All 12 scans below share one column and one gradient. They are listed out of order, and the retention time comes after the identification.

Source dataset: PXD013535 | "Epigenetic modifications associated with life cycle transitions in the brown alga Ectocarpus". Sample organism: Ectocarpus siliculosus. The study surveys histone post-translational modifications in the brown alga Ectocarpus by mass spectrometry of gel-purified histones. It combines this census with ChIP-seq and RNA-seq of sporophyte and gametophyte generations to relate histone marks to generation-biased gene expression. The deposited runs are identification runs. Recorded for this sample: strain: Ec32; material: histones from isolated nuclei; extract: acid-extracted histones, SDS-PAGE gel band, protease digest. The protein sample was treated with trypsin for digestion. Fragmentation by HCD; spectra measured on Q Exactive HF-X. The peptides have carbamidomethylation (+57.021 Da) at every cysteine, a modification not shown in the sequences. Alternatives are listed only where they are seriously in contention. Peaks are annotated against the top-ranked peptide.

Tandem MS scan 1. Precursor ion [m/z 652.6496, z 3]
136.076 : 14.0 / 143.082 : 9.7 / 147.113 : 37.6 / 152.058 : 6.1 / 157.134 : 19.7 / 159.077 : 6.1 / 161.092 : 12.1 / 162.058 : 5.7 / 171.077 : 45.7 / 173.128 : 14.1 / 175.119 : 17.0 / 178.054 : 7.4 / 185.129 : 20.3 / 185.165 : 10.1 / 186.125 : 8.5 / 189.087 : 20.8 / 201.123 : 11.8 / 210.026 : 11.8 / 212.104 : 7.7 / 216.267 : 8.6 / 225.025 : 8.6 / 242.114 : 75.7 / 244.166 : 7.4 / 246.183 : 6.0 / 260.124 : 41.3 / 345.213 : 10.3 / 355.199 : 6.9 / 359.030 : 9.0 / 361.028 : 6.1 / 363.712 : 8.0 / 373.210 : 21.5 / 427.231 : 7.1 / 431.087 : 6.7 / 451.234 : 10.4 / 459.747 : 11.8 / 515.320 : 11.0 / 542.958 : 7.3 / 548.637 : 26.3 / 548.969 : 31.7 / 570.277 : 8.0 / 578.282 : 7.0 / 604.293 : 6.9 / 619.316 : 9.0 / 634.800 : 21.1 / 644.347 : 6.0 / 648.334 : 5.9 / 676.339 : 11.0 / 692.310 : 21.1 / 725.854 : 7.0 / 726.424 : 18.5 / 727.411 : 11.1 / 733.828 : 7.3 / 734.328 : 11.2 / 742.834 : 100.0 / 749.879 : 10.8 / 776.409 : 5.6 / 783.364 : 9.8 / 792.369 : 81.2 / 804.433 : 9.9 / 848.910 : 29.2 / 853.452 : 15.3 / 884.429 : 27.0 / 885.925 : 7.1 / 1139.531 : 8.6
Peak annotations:
mz,ion
147.113,y1+ +K
246.183,y2+ +V
853.452,y8+
427.231,y8++
570.277,y11++ +NGD
634.800,y12++ +E
692.310,y13++ +D
742.834,y14++ +T
792.369,y15++ +V
848.910,y16++ +L
884.429,y17++ +A
189.087,b2+ +ST
260.124,b3+ +A
373.210,b4+ +L
733.828,y14-H2O++
734.328,y14-NH3++
783.364,y15-H2O++
171.077,b2-H2O+
242.114,b3-H2O+
355.199,b4-H2O+
161.092,a2+
345.213,a4+
157.134,int. AL-CO
173.128,int. VT-CO
185.129,int. AL
201.123,int. VT
136.076,imm. Y
Interpretation: STALVTDENGDSRGYGSVK
Confidence in the match: high, 99%
tR = 35.9 min

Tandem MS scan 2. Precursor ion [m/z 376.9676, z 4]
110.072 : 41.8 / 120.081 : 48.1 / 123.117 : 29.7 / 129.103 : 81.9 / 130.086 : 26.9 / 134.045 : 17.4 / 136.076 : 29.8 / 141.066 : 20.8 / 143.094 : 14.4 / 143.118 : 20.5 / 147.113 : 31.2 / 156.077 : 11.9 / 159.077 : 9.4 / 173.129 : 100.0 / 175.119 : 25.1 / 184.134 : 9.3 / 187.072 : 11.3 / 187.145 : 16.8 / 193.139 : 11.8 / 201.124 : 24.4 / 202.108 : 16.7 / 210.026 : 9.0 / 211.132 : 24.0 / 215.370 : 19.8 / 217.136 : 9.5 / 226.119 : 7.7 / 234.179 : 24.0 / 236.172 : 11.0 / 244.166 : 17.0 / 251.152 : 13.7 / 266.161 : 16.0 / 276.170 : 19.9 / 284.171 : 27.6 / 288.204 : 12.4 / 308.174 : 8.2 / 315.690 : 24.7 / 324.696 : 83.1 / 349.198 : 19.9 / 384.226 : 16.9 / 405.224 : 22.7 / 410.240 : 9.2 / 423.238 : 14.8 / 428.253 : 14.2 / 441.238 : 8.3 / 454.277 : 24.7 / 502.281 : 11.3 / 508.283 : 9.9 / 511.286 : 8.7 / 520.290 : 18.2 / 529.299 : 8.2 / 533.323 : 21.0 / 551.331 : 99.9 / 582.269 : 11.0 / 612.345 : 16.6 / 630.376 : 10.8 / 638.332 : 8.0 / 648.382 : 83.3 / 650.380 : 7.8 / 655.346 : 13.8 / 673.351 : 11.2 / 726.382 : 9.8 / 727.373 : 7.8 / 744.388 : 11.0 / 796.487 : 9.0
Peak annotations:
mz,ion
147.113,y1+ +K
284.171,y2+ +H
454.277,y4+ +GL
551.331,y5+ +P
276.170,y5++
648.382,y6+ +P
324.696,y6++
187.072,b2+ +AD
428.253,b4+ +KL
529.299,b5+ +T
744.388,b7+ +QS
129.103,y1-H2O+
130.086,y1-NH3+
266.161,y2-H2O+
410.240,b4-H2O+
511.286,b5-H2O+
726.382,b7-H2O+
727.373,b7-NH3+
159.077,a2+
308.174,int. GLH
405.224,int. PGLH
502.281,int. PPGLH
110.072,imm. H
Interpretation: ADKLTQSLPPGLHK
Confidence in the match: high, 99%
tR = 37.1 min

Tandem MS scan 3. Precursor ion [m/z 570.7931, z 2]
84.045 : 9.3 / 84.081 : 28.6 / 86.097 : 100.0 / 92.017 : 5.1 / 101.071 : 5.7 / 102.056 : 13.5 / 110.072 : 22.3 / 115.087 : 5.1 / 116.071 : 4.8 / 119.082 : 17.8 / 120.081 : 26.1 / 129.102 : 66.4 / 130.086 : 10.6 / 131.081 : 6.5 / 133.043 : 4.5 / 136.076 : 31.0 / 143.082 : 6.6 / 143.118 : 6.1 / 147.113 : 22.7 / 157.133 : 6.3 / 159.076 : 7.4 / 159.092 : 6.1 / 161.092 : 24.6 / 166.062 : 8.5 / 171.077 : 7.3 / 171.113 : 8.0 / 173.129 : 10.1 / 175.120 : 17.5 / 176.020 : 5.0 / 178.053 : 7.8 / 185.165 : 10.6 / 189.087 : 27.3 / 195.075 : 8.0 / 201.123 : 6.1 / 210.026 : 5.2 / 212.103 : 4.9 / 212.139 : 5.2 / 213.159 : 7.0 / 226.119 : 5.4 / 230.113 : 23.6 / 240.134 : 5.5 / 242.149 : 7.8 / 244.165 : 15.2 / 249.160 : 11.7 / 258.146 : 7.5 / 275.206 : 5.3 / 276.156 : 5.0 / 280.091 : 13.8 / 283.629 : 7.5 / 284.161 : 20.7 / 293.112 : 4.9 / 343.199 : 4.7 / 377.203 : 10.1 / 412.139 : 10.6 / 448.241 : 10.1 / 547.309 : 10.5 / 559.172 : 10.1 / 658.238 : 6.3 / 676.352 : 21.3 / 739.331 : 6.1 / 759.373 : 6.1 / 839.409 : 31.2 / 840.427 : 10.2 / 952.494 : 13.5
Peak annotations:
mz,ion
147.113,y1+ +K
276.156,y2+ +E
377.203,y3+ +T
448.241,y4+ +A
547.309,y5+ +V
676.352,y6+ +E
839.409,y7+ +Y
952.494,y8+ +L
189.087,b2+ +TS
129.102,y1-H2O+
130.086,y1-NH3+
258.146,y2-H2O+
171.077,b2-H2O+
284.161,b3-H2O+
161.092,a2+
143.118,int. VA-CO
171.113,int. VA
173.129,int. SL-CO
201.123,int. SL
293.112,int. YE
84.045,imm. E-H2O
84.081,imm. K-NH3
86.097,imm. L/I
102.056,imm. E
136.076,imm. Y
Interpretation: TSLYEVATEK
Confidence in the match: high, 99%
tR = 45.1 min

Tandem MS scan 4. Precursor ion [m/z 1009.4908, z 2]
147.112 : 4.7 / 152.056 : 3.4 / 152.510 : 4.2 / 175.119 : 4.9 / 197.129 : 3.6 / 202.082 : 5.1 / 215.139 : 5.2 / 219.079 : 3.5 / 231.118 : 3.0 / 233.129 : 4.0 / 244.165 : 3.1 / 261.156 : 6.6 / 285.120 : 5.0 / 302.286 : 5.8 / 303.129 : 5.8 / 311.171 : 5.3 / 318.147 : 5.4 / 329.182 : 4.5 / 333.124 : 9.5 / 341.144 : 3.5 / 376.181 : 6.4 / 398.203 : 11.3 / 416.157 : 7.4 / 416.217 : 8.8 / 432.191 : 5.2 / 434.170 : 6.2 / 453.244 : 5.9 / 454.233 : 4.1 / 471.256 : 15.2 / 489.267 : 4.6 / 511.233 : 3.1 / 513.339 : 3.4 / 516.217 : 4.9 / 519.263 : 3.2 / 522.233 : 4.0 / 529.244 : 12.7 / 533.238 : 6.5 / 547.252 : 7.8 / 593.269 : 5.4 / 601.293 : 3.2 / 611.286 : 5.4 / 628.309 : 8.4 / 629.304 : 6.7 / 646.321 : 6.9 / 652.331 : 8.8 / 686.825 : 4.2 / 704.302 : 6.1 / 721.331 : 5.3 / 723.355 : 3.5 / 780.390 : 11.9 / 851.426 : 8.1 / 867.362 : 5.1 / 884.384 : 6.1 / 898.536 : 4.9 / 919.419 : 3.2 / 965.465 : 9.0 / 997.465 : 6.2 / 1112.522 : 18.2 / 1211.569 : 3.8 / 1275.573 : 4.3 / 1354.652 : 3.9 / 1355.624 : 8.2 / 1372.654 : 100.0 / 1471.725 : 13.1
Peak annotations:
mz,ion
147.112,y1+ +K
261.156,y2+ +N
376.181,y3+ +D
489.267,y4+ +L
652.331,y5+ +Y
780.390,y7+ +GA
851.426,y8+ +A
965.465,y9+ +N
1112.522,y10+ +F
1372.654,y12+ +PY
686.825,y12++
1471.725,y13+ +V
215.139,b2+ +LT
329.182,b3+ +N
416.217,b4+ +S
547.252,b5+ +M
646.321,b6+ +V
471.256,y4-H2O+
1354.652,y12-H2O+
1355.624,y12-NH3+
197.129,b2-H2O+
311.171,b3-H2O+
398.203,b4-H2O+
529.244,b5-H2O+
628.309,b6-H2O+
629.304,b6-NH3+
519.263,a5+
202.082,int. NS
219.079,int. SM
231.118,int. MV
285.120,int. TNS-H2O
303.129,int. TNS
318.147,int. SMV
333.124,int. NSM
432.191,int. NSMV
434.170,int. TNSM
522.233,int. PYFN
593.269,int. PYFNA
Interpretation: LTNSMVPYFNAGAYLDNK
Confidence in the match: high, 99%
tR = 79.6 min

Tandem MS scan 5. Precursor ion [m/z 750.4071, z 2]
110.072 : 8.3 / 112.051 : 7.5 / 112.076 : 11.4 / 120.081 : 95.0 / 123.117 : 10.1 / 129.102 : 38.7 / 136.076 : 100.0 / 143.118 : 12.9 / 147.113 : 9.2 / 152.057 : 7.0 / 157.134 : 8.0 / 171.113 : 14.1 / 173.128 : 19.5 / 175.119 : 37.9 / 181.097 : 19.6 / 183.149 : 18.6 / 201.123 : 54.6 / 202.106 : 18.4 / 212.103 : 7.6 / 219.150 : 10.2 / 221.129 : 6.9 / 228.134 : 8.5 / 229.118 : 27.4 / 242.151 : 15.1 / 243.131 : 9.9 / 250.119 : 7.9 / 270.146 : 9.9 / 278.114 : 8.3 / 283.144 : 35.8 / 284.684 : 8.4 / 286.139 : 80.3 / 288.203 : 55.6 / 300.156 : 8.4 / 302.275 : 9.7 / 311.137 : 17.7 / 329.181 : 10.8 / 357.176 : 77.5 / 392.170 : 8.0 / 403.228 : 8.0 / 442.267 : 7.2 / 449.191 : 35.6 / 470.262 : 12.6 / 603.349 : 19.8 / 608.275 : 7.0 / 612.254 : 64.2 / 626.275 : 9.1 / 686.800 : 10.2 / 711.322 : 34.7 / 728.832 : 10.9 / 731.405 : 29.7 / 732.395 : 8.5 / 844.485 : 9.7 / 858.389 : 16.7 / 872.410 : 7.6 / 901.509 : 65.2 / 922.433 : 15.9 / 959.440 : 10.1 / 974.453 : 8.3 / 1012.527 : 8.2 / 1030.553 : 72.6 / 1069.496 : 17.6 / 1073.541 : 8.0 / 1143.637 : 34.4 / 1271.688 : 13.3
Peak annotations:
mz,ion
175.119,y1+ +R
288.203,y2+ +I
403.228,y3+ +D
603.349,y5+ +SL
731.405,y6+ +Q
844.485,y7+ +I
901.509,y8+ +G
1030.553,y9+ +E
1143.637,y10+ +I
1271.688,y12+ +GA
229.118,b2+ +DL
286.139,b3+ +G
357.176,b4+ +A
470.262,b5+ +I
201.123,a2+
329.181,a4+
442.267,a5+
143.118,int. LG-CO
171.113,int. LG
242.151,int. IQ
243.131,int. IE
300.156,int. IEG
Interpretation: DLGAIEGIQSLDIR
Confidence in the match: high, 99%
tR = 83.1 min

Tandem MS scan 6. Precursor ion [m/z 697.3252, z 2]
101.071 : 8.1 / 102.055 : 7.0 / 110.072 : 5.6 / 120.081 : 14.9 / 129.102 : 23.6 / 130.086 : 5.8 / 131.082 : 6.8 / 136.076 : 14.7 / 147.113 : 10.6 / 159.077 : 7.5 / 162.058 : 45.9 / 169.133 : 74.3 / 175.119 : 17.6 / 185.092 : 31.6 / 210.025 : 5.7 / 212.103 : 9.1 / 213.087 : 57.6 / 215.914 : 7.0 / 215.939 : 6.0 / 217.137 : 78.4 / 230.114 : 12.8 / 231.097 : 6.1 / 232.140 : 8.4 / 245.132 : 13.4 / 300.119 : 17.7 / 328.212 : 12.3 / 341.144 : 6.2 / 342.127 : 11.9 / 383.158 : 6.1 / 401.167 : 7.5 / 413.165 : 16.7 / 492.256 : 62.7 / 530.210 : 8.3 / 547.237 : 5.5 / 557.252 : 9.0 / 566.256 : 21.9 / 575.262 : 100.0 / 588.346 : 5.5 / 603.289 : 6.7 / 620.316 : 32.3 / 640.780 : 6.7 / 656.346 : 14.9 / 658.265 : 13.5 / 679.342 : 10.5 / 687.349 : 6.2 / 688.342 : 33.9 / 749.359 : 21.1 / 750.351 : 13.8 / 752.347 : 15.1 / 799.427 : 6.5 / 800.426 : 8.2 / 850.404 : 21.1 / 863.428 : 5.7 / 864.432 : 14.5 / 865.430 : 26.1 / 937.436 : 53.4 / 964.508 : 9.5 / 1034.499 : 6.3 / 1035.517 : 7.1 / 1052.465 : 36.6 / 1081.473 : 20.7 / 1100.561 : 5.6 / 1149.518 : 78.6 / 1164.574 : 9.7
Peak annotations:
mz,ion
175.119,y1+ +R
232.140,y2+ +G
492.256,y4+ +PY
620.316,y5+ +Q
749.359,y6+ +E
850.404,y7+ +T
937.436,y8+ +S
1052.465,y9+ +D
1149.518,y10+ +P
575.262,y10++
640.780,y11++ +M
245.132,b2+ +LM
603.289,y5-NH3+
566.256,y10-H2O++
217.137,a2+
185.092,int. PD-CO
213.087,int. PD
231.097,int. TE
300.119,int. PDS
401.167,int. PDST
530.210,int. PDSTE
658.265,int. PDSTEQ
101.071,imm. Q
102.055,imm. E
136.076,imm. Y
Interpretation: LMPDSTEQPYGR
Confidence in the match: high, 99%
tR = 40.8 min

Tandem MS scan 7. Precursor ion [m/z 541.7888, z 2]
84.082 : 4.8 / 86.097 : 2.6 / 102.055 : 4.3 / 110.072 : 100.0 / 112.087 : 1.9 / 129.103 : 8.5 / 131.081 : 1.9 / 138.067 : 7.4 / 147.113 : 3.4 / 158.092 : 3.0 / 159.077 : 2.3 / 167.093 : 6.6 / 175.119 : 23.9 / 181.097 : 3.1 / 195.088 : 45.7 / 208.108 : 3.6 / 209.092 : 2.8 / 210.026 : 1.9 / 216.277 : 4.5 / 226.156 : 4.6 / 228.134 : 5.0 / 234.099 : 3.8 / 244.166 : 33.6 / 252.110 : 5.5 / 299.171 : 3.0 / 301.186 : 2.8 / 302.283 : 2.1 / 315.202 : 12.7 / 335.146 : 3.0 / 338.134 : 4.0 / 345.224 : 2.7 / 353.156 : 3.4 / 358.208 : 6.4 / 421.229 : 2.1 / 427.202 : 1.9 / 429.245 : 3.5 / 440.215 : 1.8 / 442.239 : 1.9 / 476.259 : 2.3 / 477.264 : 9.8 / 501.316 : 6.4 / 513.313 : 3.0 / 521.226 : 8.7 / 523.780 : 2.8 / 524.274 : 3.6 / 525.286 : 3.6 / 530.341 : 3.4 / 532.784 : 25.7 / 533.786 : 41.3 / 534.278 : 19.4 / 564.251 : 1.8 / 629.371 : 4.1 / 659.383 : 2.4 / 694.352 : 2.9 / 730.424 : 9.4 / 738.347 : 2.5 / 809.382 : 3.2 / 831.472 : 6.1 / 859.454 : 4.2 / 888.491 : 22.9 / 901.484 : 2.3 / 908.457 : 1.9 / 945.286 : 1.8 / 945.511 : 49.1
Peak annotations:
mz,ion
175.119,y1+ +R
345.224,y3+ +AV
501.316,y5+ +GV
629.371,y6+ +Q
730.424,y7+ +T
831.472,y8+ +T
888.491,y9+ +G
945.511,y10+ +G
195.088,b2+ +HG
252.110,b3+ +G
353.156,b4+ +T
738.347,b8+
809.382,b9+ +A
908.457,b10+ +V
158.092,y1-NH3+
234.099,b3-H2O+
335.146,b4-H2O+
564.251,b6-H2O+
167.093,a2+
532.784,precursor-H2O++
131.081,int. GT-CO
159.077,int. GT
228.134,int. GVA
110.072,imm. H
112.087,imm. R-NH3
Interpretation: HGGTTQGVAVR
Confidence in the match: high, 99%
tR = 19.2 min

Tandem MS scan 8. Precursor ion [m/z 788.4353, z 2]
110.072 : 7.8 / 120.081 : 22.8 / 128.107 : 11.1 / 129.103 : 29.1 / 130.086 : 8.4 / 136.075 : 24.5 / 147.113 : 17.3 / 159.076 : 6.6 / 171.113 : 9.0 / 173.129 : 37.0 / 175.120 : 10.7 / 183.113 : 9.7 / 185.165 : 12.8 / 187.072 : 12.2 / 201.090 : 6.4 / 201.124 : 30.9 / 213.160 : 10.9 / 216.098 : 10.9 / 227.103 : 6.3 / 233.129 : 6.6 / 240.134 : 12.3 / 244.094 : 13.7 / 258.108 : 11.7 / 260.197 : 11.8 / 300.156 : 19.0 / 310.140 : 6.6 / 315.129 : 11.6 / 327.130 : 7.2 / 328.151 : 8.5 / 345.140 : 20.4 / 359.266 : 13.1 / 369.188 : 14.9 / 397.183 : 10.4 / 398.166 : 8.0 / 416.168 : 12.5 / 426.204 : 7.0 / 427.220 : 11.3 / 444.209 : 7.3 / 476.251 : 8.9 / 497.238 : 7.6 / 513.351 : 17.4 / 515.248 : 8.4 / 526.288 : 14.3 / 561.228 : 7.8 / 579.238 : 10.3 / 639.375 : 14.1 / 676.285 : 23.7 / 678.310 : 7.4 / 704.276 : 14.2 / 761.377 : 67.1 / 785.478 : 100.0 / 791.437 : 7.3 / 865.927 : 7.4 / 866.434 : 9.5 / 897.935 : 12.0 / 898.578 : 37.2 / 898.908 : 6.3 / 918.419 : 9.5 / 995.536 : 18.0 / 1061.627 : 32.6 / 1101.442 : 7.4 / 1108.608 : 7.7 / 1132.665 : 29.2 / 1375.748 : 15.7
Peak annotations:
mz,ion
147.113,y1+ +K
260.197,y2+ +L
359.266,y3+ +V
785.478,y7+
1061.627,y9+ +YL
1132.665,y10+ +A
1375.748,y13+ +GGE
201.124,b2+ +VT
444.209,b5+ +GGE
515.248,b6+ +A
678.310,b7+ +Y
129.103,y1-H2O+
130.086,y1-NH3+
183.113,b2-H2O+
240.134,b3-H2O+
426.204,b5-H2O+
497.238,b6-H2O+
173.129,a2+
159.076,int. TG
185.165,int. VL-CO
187.072,int. GE
213.160,int. VL
216.098,int. TGG
227.103,int. PE
244.094,int. GGE
258.108,int. GEA
310.140,int. PET-H2O
315.129,int. GGEA
328.151,int. PET
345.140,int. TGGE
427.220,int. PETV
526.288,int. PETVV
639.375,int. PETVVL
136.075,imm. Y
Interpretation: VTGGEAYLPETVVLK
Confidence in the match: high, 99%
tR = 67.2 min

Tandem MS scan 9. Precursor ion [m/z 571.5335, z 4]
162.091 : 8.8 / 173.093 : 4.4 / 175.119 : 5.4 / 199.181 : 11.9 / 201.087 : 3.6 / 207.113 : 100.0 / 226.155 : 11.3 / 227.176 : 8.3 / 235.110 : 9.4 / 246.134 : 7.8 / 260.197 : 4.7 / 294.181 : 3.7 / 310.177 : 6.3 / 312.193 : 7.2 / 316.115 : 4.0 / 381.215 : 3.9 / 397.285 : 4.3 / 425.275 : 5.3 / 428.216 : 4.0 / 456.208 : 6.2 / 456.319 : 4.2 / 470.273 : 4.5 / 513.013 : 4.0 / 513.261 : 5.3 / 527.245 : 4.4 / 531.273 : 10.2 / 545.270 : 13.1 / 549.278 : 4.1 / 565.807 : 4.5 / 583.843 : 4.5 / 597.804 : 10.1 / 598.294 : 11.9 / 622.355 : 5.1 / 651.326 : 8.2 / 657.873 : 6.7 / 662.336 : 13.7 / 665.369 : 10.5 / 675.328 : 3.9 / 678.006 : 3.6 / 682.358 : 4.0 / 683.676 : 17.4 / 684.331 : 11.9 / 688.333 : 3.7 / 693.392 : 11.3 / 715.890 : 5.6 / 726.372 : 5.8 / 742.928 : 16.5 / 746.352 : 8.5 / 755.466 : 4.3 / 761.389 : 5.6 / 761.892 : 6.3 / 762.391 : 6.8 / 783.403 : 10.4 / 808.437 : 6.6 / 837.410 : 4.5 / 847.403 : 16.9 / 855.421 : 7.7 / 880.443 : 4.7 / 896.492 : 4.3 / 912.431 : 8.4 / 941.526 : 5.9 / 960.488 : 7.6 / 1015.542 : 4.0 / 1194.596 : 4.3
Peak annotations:
mz,ion
310.177,y2+ +YK
381.215,y3+ +A
675.328,y5+ +FM[Oxidation]
746.352,y6+ +A
847.403,y7+ +T
549.278,y9++ +HL
1194.596,y10+ +P
597.804,y10++
726.372,y12++ +KE
761.892,y13++ +A
912.431,y16++ +DDA
651.326,y17+++ +K
683.676,y18+++ +P
513.013,y18++++
235.110,b2+ +SF
960.488,b9+
545.270,b10++ +E
513.261,b14+++
682.358,y6-CH4SO+
783.403,y7-CH4SO+
896.492,y8-CH4SO+
565.807,y10-CH4SO++
880.443,y16-CH4SO++
207.113,a2+
173.093,int. TA
226.155,int. PK
456.208,int. PKDD
527.245,int. PKDDA
762.391,y13++ iso1
Interpretation: SFPKDDAAKEPHLTAFM[Oxidation]AYK
Confidence in the match: high, 99%
tR = 46.1 min

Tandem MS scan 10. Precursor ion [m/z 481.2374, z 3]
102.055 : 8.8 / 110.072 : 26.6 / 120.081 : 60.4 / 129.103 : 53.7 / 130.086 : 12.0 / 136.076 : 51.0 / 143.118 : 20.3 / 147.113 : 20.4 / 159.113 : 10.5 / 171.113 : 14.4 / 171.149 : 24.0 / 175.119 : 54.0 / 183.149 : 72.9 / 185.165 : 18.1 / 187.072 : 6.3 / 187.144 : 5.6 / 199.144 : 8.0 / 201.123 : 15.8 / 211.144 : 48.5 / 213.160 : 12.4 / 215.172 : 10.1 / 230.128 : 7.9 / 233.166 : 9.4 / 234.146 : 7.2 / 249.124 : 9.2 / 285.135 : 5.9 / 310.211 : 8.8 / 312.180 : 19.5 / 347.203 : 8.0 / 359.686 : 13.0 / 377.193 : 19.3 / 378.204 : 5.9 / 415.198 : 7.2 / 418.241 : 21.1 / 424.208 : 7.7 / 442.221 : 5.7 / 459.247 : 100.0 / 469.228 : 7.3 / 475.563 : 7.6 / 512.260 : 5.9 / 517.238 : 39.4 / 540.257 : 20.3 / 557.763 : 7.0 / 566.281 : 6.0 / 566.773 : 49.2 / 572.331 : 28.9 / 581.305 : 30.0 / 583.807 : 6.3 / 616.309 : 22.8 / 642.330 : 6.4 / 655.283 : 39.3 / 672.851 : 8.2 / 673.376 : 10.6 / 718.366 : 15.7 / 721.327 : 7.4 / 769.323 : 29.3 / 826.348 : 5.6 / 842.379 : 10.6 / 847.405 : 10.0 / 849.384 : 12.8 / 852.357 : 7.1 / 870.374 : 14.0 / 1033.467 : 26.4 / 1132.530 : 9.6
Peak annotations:
mz,ion
175.119,y1+ +R
312.180,y2+ +H
459.247,y3+ +F
230.128,y3++
572.331,y4+ +I
673.376,y5+ +T
377.193,b3+ +RGY
540.257,b4+ +Y
655.283,b5+ +D
769.323,b6+ +N
870.374,b7+ +T
442.221,y3-NH3+
852.357,b7-H2O+
512.260,a4+
842.379,a7+
475.563,precursor-NH3+++
110.072,imm. H
120.081,imm. F
136.076,imm. Y
Interpretation: RGYYDNTIFHR
Confidence in the match: high, 99%
tR = 37.1 min

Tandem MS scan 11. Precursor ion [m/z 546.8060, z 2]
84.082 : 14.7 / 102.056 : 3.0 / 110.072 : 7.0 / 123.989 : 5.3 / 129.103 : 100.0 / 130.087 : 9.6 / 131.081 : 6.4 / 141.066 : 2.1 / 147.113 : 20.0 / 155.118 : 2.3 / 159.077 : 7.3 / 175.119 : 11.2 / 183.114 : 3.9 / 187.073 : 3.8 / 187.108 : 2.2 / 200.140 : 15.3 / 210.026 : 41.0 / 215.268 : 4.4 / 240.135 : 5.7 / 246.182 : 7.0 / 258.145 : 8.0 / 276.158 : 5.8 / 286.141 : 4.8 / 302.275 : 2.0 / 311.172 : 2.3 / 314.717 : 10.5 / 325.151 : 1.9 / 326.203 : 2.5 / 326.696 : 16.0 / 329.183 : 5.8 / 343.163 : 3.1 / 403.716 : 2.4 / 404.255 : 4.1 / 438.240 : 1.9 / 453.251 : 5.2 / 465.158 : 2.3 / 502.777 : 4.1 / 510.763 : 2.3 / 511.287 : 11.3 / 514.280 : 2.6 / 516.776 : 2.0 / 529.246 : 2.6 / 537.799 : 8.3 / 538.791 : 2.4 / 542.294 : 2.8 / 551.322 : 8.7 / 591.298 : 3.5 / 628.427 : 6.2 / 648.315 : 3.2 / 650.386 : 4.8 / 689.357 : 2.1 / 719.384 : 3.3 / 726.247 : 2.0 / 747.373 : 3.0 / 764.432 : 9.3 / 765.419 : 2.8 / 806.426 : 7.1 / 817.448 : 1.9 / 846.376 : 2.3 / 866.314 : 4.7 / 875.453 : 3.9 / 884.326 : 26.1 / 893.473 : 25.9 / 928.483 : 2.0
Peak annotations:
mz,ion
147.113,y1+ +K
276.158,y2+ +E
404.255,y3+ +K
551.322,y4+ +F
650.386,y5+ +V
764.432,y6+ +N
893.473,y7+ +E
511.287,y8++ +K
200.140,b2+ +AK
329.183,b3+ +E
542.294,b5+ +NV
689.357,b6+ +F
817.448,b7+ +K
129.103,y1-H2O+
130.087,y1-NH3+
258.145,y2-H2O+
875.453,y7-H2O+
438.240,y7-H2O++
502.777,y8-NH3++
183.114,b2-NH3+
311.172,b3-H2O+
928.483,b8-H2O+
537.799,precursor-H2O++
325.151,int. ENV-H2O
343.163,int. ENV
84.082,imm. K-NH3
102.056,imm. E
Interpretation: AKENVFKEK
Confidence in the match: high, 99%
tR = 18.6 min

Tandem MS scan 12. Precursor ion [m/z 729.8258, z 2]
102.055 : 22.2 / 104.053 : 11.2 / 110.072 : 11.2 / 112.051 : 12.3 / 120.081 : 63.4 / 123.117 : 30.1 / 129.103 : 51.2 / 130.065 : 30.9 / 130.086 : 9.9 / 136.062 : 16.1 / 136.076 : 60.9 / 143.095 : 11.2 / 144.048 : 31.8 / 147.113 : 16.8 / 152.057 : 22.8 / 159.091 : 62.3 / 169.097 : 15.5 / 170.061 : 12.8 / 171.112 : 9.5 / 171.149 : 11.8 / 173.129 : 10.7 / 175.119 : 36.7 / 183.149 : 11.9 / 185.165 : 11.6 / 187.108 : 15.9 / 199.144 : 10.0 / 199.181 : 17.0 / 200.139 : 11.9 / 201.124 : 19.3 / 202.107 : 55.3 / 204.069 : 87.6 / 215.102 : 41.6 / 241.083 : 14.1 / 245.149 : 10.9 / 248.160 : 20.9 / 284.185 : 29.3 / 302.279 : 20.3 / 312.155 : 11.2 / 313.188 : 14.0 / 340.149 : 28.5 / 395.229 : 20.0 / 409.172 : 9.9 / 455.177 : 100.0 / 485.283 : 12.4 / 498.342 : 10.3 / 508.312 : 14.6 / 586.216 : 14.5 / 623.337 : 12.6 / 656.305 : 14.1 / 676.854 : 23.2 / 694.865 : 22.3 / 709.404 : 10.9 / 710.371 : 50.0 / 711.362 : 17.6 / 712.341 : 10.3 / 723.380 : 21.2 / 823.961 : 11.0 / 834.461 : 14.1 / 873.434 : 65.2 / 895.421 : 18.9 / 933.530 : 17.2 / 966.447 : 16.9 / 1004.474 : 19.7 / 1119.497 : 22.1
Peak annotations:
mz,ion
147.113,y1+ +K
248.160,y2+ +T
395.229,y3+ +F
508.312,y4+ +L
623.337,y5+ +D
710.371,y6+ +S
873.434,y7+ +Y
1004.474,y8+ +M
1119.497,y9+ +D
241.083,b2+ +[Gln->pyro-Glu]-QE
340.149,b3+ +V
455.177,b4+ +D
586.216,b5+ +M
129.103,y1-H2O+
130.086,y1-NH3+
312.155,a3+
102.055,imm. E
104.053,imm. M
120.081,imm. F
136.076,imm. Y
Interpretation: [Gln->pyro-Glu]-QEVDMYSDLFTK
Confidence in the match: high, 99%
tR = 91.3 min